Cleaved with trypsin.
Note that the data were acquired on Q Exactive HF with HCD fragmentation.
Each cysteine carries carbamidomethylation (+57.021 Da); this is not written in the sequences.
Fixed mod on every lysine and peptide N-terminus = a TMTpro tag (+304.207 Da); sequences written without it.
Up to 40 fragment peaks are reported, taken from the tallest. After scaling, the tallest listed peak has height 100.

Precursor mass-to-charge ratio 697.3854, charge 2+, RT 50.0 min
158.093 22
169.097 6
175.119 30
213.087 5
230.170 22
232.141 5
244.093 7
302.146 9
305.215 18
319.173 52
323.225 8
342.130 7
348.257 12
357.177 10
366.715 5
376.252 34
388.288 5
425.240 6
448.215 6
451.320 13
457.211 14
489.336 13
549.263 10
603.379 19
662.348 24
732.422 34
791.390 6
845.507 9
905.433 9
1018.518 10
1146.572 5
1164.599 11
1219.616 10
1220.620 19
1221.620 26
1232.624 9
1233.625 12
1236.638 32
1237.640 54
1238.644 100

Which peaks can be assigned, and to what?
{"175.119": "y1", "232.141": "y2", "319.173": "y3", "448.215": "y4", "549.263": "y5", "662.348": "y6", "791.390": "y7", "905.433": "y8", "1018.518": "y9", "376.252": "b1", "489.336": "b2", "603.379": "b3", "732.422": "b4", "845.507": "b5", "158.093": "y1-NH3", "302.146": "y3-NH3", "348.257": "a1", "244.093": "int. NE", "357.177": "int. LNE", "305.215": "cleaved tag"}

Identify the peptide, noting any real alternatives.
ALNEITESGR
Estimated confidence: 99%

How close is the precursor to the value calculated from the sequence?
The error is +2.1 ppm, given a calculated m/z of 697.3840.

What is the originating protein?
Integrin beta-2 (Itgb2, P11835), residues 157 to 166.

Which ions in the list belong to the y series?
y1, y2, y3, y4, y5, y6, y7, y8 and y9.

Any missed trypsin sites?
No, none.